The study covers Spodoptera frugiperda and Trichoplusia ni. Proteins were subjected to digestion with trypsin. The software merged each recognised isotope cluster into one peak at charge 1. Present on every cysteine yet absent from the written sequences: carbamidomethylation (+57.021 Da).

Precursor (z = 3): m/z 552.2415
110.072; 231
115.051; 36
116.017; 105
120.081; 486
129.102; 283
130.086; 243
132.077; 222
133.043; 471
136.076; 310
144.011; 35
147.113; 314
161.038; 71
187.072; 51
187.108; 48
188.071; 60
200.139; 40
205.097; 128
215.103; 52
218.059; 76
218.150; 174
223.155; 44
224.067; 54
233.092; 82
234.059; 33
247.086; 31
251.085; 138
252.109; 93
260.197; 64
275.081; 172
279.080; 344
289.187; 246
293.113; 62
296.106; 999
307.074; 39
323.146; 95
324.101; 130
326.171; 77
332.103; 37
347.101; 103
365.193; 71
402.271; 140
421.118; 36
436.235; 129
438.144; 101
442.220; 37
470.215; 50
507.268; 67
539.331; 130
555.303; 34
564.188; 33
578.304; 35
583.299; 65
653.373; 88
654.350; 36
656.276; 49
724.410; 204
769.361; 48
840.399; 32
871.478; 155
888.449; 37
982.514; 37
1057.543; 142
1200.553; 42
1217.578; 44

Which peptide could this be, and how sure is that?
CYNCGEFANHIAAK
Estimated confidence: 99%

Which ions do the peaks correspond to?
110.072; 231 [Imm-H]
115.051; 36 [?]
116.017; 105 [?]
120.081; 486 [Imm-F]
129.102; 283 [y1-H2O]
130.086; 243 [y1-NH3]
132.077; 222 [?]
133.043; 471 [a1]
136.076; 310 [Imm-Y]
144.011; 35 [?]
147.113; 314 [y1]
161.038; 71 [?]
187.072; 51 [internal-GE]
187.108; 48 [?]
188.071; 60 [?]
200.139; 40 [y2-H2O]
205.097; 128 [?]
215.103; 52 [?]
218.059; 76 [internal-CG]
218.150; 174 [y2]
223.155; 44 [?]
224.067; 54 [?]
233.092; 82 [?]
234.059; 33 [?]
247.086; 31 [internal-NC-CO]
251.085; 138 [?]
252.109; 93 [internal-NH]
260.197; 64 [?]
275.081; 172 [internal-NC]
279.080; 344 [?]
289.187; 246 [y3]
293.113; 62 [?]
296.106; 999 [a2]
307.074; 39 [?]
323.146; 95 [internal-ANH]
324.101; 130 [b2]
326.171; 77 [?]
332.103; 37 [internal-NCG]
347.101; 103 [internal-CGE]
365.193; 71 [internal-NHI]
402.271; 140 [y4]
421.118; 36 [b3-NH3]
436.235; 129 [?]
438.144; 101 [b3]
442.220; 37 [?]
470.215; 50 [internal-FANH]
507.268; 67 [?]
539.331; 130 [y5]
555.303; 34 [?]
564.188; 33 [?]
578.304; 35 [?]
583.299; 65 [?]
653.373; 88 [y6]
654.350; 36 [?]
656.276; 49 [?]
724.410; 204 [y7]
769.361; 48 [?]
840.399; 32 [?]
871.478; 155 [y8]
888.449; 37 [?]
982.514; 37 [y9-H2O]
1057.543; 142 [y10]
1200.553; 42 [y11-NH3]
1217.578; 44 [y11]

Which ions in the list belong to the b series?
b2 and b3.